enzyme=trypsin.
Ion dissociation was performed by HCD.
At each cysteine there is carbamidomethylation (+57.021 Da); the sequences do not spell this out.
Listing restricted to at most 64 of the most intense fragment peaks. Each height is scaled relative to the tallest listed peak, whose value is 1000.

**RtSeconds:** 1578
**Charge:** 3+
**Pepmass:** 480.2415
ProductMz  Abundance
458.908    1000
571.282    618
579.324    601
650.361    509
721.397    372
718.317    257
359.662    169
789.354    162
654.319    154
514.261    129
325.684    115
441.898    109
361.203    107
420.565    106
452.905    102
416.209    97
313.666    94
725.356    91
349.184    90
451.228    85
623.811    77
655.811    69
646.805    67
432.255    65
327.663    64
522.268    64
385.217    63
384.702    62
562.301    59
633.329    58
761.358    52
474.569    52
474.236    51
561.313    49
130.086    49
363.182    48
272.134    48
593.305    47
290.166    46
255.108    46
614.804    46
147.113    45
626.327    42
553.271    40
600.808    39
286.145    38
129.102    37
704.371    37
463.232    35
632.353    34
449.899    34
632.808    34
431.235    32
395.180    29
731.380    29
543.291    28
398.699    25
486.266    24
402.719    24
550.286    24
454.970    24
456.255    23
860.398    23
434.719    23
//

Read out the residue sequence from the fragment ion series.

The precursor ion (m/z 480.2415, charge 3+) has a neutral mass of 1437.703 Da.

The y series goes from the C-terminus, and its starting value is water plus a proton (19.018):
y1 147.113: +128.095 = K
y3 432.255: +285.142 = a gap consistent with E + R, or V + W
y4 579.324: +147.069 = F
y5 650.361: +71.037 = A
y6 721.397: +71.036 = A
Between the last y ion and the whole peptide (MH+): 717.31 = a gap that this step does not resolve

b ions, from the N-terminus, starting at a proton (1.007):
b2 272.134: +271.127 = a gap consistent with D + R
b3 385.217: +113.083 = L/I
b4 514.261: +129.044 = E
b5 571.282: +57.021 = G
b6 718.317: +147.035 = M(+15.99)
b7 789.354: +71.037 = A
b8 860.398: +71.044 = A

Sequence with mass gaps: <271.127>LEGM[+15.9949]AAF<285.142>K. Mass does not tell L from I, so L stands for either.

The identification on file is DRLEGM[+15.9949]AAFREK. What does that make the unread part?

- DR: calculated 271.128, observed 271.127
- RE: calculated 285.144, observed 285.142
Its calculated mass is 1437.703 Da, and the precursor gives 1437.703.

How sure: 99%
Identified fragments: 129.102 [y1-H2O] | 130.086 [y1-NH3] | 147.113 [y1] | 255.108 [b2-NH3] | 272.134 [b2] | 286.145 [b5++] | 290.166 [y4++] | 325.684 [y5++] | 359.662 [b6++] | 361.203 [y6++] | 385.217 [b3] | 395.180 [b7++] | 402.719 [y7-CH4SO++] | 432.255 [y3] | 434.719 [y7++] | 441.898 [y11+++] | 456.255 [internal RLEG] | 458.908 [p-CH4SO+++] | 463.232 [y8++] | 474.236 [p-H2O+++] | 474.569 [p-NH3+++] | 486.266 [a4] | 514.261 [b4] | 543.291 [a5] | 553.271 [b5-H2O] | 561.313 [y4-H2O] | 562.301 [y4-NH3] | 571.282 [b5] | 579.324 [y4] | 632.353 [y5-H2O] | 633.329 [y5-NH3] | 646.805 [b11++] | 650.361 [y5] | 654.319 [b6-CH4SO] | 704.371 [y6-NH3] | 718.317 [b6] | 721.397 [y6] | 725.356 [b7-CH4SO] | 761.358 [a7] | 789.354 [b7] | 860.398 [b8]